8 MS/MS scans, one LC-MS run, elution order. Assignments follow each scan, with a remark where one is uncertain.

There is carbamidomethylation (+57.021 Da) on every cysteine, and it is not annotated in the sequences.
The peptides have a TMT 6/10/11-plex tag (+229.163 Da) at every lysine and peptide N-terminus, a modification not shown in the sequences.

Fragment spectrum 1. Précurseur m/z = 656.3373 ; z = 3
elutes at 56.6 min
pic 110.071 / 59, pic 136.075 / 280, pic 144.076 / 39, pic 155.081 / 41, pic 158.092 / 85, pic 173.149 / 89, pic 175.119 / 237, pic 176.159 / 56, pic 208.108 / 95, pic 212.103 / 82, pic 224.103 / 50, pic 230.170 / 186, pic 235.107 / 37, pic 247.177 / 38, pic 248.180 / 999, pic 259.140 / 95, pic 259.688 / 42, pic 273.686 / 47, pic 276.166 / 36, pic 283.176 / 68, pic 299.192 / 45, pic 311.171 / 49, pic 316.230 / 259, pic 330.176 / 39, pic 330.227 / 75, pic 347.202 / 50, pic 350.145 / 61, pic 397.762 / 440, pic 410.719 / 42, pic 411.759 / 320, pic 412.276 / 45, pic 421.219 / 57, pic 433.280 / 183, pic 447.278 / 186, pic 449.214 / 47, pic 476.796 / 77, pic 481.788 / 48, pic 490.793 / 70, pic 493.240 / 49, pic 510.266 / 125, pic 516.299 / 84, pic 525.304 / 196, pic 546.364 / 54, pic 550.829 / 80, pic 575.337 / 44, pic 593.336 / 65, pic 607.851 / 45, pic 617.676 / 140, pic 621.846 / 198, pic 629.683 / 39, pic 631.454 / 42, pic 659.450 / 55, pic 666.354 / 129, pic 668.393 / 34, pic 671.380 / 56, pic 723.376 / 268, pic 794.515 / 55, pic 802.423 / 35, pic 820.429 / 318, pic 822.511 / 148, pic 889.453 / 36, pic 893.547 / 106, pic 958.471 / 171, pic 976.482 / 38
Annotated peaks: 158.09 is y1-NH3, 175.12 is y1, 230.17 is cleaved tag, 259.14 is y2-NH3, 276.17 is y2
Best candidate: TFEVPEENTAETITR via the M+1 peak, probability 40% / SNRATAATAM(+15.99)NQRSSR, probability 15% / AETLMFSEHAVISM(+15.99)R, probability 10%
The evidence is split between these peptides.
Observed mass: 1965.990 Da (M+1 peak)

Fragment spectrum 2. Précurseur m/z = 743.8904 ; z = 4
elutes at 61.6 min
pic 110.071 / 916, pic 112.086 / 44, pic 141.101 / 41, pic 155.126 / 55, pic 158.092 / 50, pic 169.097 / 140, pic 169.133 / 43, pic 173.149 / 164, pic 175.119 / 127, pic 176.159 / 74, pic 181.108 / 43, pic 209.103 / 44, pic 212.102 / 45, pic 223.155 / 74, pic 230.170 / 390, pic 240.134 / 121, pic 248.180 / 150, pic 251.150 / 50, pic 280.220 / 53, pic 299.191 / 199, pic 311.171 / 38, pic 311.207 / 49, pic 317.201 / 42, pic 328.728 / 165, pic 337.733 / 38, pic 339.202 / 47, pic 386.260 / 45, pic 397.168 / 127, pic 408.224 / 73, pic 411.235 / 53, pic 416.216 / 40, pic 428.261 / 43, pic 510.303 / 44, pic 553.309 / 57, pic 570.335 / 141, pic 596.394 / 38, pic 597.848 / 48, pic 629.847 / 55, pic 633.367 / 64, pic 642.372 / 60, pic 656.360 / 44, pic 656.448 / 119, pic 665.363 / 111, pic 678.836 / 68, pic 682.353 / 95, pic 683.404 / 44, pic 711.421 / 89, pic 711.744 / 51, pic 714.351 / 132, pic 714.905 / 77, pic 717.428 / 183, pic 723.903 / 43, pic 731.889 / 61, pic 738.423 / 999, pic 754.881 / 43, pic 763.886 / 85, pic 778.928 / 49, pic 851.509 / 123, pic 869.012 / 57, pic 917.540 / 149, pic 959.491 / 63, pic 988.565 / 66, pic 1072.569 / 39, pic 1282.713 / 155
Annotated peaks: 110.07 is H immonium, 112.09 is R-NH3 immonium, 141.10 is int. PA-CO, 158.09 is y1-NH3, 169.10 is int. PA, 175.12 is y1, 181.11 is int. AH-CO, 209.10 is int. AH, 223.16 is int. HL-CO, 230.17 is cleaved tag, 240.13 is int. APA, 251.15 is int. HL, 311.17 is int. APAA, 328.73 is b2-H3PO4++, 339.20 is int. PAAV, 408.22 is int. PAPAA, 553.31 is y6-NH3, 570.34 is y6, 629.85 is b7-H3PO4++, 656.45 is b2-H3PO4, 665.36 is b8-H3PO4++, 678.84 is b7++, 714.35 is b8++, 714.91 is b9-H3PO4++, 738.42 is y8, 754.88 is b9-H2O++, 763.89 is b9++, 778.93 is b10-H3PO4++, 851.51 is y9, 988.57 is y10
Best candidate: KS(+79.97)PTM(+15.99)EQAVQTASAHLPAPAAVGR, probability 85% / KSPT(+79.97)M(+15.99)EQAVQTASAHLPAPAAVGR, probability 5%
These differ only in where the modification sits.
Monoisotopic mass: 2971.5356 Da
Intensity explained: 64%
Observed mass: 2971.532 Da

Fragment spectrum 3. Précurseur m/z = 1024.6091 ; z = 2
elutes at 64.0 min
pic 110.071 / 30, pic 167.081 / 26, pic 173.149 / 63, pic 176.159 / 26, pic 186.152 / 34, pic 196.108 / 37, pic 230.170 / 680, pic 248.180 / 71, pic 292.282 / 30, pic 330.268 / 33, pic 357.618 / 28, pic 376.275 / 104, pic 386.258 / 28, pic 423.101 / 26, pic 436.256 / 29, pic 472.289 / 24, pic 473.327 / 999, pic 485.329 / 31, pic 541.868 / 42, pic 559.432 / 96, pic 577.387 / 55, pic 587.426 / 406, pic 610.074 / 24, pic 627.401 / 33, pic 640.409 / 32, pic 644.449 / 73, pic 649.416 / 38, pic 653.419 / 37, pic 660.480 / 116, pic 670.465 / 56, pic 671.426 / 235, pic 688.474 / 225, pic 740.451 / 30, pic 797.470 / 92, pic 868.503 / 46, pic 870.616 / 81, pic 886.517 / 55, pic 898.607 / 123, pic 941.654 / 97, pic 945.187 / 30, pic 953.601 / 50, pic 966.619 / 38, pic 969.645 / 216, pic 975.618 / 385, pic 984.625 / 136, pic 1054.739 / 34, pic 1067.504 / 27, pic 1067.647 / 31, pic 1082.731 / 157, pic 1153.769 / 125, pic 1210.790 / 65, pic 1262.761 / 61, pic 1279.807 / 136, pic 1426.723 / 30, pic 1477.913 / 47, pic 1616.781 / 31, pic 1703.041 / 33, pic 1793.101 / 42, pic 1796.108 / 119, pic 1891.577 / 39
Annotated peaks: 230.17 is cleaved tag, 376.28 is y1, 473.33 is y2, 541.87 is b6++, 559.43 is a1, 577.39 is b7++, 587.43 is b1, 640.41 is b9-H3PO4++, 653.42 is y4-H2O, 660.48 is a2, 670.47 is b2-H2O, 671.43 is y4, 688.47 is b2, 740.45 is y5-H3PO4, 797.47 is y6-H3PO4, 868.50 is y7-H3PO4, 870.62 is a4, 898.61 is b4, 941.65 is a5, 969.65 is b5, 975.62 is prec-H3PO4++, 1054.74 is a6, 1082.73 is b6, 1153.77 is b7, 1210.79 is b8, 1262.76 is y11-H3PO4, 1279.81 is b9-H3PO4, 1477.91 is b11-H3PO4
Best candidate: KTPLALAGS(+79.97)PTPK, probability 99%
Monoisotopic mass: 2047.2051 Da
Intensity explained: 78%
Observed mass: 2047.204 Da

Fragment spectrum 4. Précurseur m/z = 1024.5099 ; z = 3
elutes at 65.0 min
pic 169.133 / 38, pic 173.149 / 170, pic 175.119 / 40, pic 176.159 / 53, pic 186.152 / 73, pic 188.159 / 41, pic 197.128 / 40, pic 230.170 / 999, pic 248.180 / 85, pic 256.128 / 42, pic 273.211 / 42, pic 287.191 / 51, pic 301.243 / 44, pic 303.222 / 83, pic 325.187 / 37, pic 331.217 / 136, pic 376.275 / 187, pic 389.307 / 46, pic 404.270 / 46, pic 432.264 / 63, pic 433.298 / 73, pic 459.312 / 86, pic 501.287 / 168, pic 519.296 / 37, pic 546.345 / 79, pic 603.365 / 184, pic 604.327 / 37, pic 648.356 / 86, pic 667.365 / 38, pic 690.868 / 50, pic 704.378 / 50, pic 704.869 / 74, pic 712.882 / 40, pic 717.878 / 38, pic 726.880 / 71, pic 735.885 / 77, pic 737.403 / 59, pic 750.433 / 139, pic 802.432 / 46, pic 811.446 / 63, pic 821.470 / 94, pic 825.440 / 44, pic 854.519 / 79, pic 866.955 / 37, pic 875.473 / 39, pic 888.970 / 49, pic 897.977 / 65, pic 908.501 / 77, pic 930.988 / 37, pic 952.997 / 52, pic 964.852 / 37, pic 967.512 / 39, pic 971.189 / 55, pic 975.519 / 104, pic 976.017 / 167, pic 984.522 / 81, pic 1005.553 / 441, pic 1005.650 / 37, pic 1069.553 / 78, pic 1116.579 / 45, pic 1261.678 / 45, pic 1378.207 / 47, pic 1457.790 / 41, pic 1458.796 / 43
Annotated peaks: 230.17 is cleaved tag, 256.13 is int. PSA, 303.22 is a1, 325.19 is int. PVQ, 331.22 is b1, 376.28 is y1, 404.27 is a2, 432.26 is b2, 459.31 is y2-CH4SO, 501.29 is b3-H2O, 519.30 is b3, 546.35 is y3-CH4SO, 603.37 is y4-CH4SO, 648.36 is b4-H2O, 667.37 is y4, 726.88 is b9-H3PO4++, 737.40 is b5, 750.43 is y5-CH4SO, 821.47 is y6-CH4SO, 888.97 is b12-H3PO4++, 908.50 is y7-CH4SO, 953.00 is b13-H3PO4++, 1005.55 is y8-CH4SO, 1069.55 is y8, 1261.68 is y10-CH4SO, 1457.79 is y12-CH4SO, 1458.80 is y12-CH4SO 13C
Best candidate: TTSFAES(+79.97)CKPVQQPSAFGSM(+15.99)K, probability 98%
Monoisotopic mass: 3070.5113 Da
Intensity explained: 61%
Observed mass: 3070.508 Da

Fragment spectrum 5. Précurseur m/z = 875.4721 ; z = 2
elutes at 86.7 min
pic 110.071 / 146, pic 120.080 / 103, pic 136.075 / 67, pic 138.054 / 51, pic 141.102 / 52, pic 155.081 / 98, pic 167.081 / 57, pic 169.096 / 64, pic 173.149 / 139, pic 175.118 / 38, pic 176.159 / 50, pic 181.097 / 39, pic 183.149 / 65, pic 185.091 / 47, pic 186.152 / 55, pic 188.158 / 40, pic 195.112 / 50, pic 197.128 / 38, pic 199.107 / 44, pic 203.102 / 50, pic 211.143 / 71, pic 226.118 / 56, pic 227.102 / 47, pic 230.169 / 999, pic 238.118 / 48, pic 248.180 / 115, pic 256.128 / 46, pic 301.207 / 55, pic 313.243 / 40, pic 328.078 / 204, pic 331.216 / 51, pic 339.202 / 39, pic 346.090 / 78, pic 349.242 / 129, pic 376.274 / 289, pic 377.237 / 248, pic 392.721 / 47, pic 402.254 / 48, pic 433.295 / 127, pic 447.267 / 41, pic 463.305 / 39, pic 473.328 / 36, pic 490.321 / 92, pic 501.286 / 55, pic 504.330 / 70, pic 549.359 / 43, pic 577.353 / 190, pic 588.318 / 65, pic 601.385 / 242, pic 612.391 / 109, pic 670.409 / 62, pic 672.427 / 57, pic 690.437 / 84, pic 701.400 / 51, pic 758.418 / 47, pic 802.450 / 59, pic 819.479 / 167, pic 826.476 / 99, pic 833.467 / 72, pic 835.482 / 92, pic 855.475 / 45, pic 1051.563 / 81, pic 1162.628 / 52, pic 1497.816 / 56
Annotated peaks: 120.08 is F immonium, 136.08 is Y immonium, 226.12 is int. PAG, 230.17 is cleaved tag, 349.24 is a1, 376.27 is y1, 377.24 is b1, 433.30 is y2, 490.32 is b2, 504.33 is y3, 549.36 is a3, 577.35 is b3, 601.39 is y4, 670.41 is y5-H3PO4, 672.43 is b4-H2O, 690.44 is b4, 819.48 is b5, 826.48 is prec-H3PO4++, 833.47 is y6-H3PO4, 1051.56 is b7-H3PO4, 1162.63 is y9-H3PO4
Best candidate: FLSLEYS(+79.97)PAGK, probability 90%
Monoisotopic mass: 1748.9156 Da
Intensity explained: 55%
Observed mass: 1748.930 Da

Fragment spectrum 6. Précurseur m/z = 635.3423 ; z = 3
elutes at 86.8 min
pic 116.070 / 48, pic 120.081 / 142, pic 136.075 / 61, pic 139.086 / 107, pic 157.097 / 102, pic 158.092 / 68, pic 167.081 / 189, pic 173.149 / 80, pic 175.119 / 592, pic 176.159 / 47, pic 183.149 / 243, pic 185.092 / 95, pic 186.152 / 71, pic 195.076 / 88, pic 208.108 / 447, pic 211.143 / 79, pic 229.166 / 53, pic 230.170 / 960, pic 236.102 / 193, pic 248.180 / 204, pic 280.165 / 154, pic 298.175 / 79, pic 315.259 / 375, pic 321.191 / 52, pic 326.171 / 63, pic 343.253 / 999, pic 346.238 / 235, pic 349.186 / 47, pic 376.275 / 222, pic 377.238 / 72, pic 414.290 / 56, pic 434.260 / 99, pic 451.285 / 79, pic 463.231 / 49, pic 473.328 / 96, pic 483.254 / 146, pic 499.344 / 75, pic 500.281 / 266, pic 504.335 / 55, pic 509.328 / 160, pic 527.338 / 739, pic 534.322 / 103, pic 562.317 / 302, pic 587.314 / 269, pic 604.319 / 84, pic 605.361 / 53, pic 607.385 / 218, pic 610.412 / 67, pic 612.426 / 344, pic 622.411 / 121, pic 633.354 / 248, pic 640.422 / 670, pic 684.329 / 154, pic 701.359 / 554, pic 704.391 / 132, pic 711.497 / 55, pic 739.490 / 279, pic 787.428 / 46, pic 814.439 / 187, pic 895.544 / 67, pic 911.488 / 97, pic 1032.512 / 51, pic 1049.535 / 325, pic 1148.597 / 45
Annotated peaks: 157.10 is int. PS-CO, 158.09 is y1-NH3, 167.08 is int. PS-H2O, 175.12 is y1, 183.15 is int. PL-CO, 185.09 is int. PS, 211.14 is int. PL, 230.17 is cleaved tag, 280.17 is int. PSI-H2O, 298.18 is int. PSI, 315.26 is a1, 326.17 is int. PLD, 343.25 is b1, 483.25 is y4-NH3, 499.34 is a3, 500.28 is y4, 509.33 is b3-H2O, 527.34 is b3, 587.31 is y5, 612.43 is a4, 622.41 is b4-H2O, 640.42 is b4, 684.33 is y6-NH3, 701.36 is y6, 711.50 is a5, 739.49 is b5, 814.44 is y7, 895.54 is b7-H3PO4, 911.49 is y8
Best candidate: IPSIVSS(+79.97)PLNSPLDR, probability 70% / IPSIVS(+79.97)SPLNSPLDR, probability 30%
These differ only in where the modification sits.
Observed mass: 1903.005 Da

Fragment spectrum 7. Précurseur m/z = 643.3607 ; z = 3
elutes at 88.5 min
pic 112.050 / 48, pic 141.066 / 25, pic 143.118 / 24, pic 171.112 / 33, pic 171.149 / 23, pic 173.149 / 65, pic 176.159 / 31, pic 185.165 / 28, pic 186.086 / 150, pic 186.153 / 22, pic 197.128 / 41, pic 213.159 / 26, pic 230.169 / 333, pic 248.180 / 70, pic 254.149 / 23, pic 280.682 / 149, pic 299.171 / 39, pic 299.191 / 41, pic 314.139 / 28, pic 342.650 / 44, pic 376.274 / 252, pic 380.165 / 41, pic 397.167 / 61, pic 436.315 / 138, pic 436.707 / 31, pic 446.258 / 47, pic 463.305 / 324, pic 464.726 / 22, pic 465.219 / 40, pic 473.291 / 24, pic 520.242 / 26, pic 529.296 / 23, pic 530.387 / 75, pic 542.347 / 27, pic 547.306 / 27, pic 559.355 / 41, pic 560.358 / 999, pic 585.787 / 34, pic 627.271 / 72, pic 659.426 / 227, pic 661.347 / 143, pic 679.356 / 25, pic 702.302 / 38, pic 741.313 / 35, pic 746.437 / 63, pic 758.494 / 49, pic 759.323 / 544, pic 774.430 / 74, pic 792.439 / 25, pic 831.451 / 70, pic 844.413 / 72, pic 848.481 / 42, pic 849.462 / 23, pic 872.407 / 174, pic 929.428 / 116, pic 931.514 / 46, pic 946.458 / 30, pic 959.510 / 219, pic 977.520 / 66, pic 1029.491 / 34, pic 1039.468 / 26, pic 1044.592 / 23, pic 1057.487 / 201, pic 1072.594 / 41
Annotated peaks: 143.12 is int. GL-CO, 171.11 is int. GL, 185.17 is int. LV-CO, 186.09 is int. GQ, 197.13 is int. VP, 213.16 is int. LV, 230.17 is cleaved tag, 280.68 is y3++, 299.17 is int. LGQ, 376.27 is y1, 397.17 is b1, 446.26 is b2-H3PO4, 463.31 is y2, 542.35 is y3-H2O, 547.31 is b3-H3PO4, 560.36 is y3, 627.27 is b3-H2O, 659.43 is y4, 661.35 is b5-H3PO4, 702.30 is b4, 741.31 is b5-H2O, 758.49 is y5, 759.32 is b5, 774.43 is b6-H3PO4, 831.45 is b7-H3PO4, 844.41 is a6, 872.41 is b6, 929.43 is b7, 959.51 is b8-H3PO4, 1029.49 is a8, 1039.47 is b8-H2O, 1057.49 is b8, 1072.59 is b9-H3PO4
Best candidate: S(+79.97)FTGGLGQLVVPSK, probability 99%
Monoisotopic mass: 1927.0586 Da
Intensity explained: 79%
Observed mass: 1927.060 Da

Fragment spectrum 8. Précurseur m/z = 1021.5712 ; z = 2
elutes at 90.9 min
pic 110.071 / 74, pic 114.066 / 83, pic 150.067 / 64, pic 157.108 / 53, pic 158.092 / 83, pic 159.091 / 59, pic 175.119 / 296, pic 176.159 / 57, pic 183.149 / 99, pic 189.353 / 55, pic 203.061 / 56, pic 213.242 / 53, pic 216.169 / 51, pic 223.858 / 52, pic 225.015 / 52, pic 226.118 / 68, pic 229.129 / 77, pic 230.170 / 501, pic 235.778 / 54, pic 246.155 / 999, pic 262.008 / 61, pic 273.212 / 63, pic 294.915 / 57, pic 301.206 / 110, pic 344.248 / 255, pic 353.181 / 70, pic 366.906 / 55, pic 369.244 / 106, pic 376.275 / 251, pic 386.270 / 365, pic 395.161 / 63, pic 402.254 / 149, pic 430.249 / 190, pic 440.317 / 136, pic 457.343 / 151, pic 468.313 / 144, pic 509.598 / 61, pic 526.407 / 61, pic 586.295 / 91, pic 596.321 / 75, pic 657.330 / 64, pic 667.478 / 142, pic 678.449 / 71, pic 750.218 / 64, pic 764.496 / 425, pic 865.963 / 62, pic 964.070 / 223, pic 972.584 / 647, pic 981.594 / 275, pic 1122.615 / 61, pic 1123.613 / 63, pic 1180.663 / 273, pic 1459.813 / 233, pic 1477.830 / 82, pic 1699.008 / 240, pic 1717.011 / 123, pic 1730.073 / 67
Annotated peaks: 157.11 is y1-H2O, 158.09 is y1-NH3, 175.12 is y1, 226.12 is int. AGP, 229.13 is y2-NH3, 230.17 is cleaved tag, 246.16 is y2, 386.27 is b1, 457.34 is a2, 468.31 is b2-NH3, 586.30 is y6, 657.33 is y7, 678.45 is b4-NH3, 764.50 is b5-H3PO4, 972.58 is prec-H3PO4++, 1180.66 is y12, 1459.81 is y15-H3PO4, 1699.01 is b15-H3PO4
Best candidate: RVPLS(+79.97)PLSLLAGPADAR, probability 90%
Monoisotopic mass: 2041.1288 Da
Intensity explained: 56%
Observed mass: 2041.128 Da

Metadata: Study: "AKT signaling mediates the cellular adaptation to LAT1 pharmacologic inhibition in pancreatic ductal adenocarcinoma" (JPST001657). In terms of species, the sample is from Homo sapiens. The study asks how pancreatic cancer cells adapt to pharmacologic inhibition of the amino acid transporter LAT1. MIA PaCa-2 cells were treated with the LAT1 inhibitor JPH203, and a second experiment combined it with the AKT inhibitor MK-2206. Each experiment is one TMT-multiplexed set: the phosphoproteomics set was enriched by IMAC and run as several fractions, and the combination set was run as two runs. Cell lysates digested, labelled with tandem mass tags, phosphopeptides enriched by immobilized metal affinity chromatography (stepwise elution fractions); LC-MS/MS on a Q Exactive with MS2-based TMT quantitation. Protease used: trypsin. What were the spectra measured on? Q Exactive.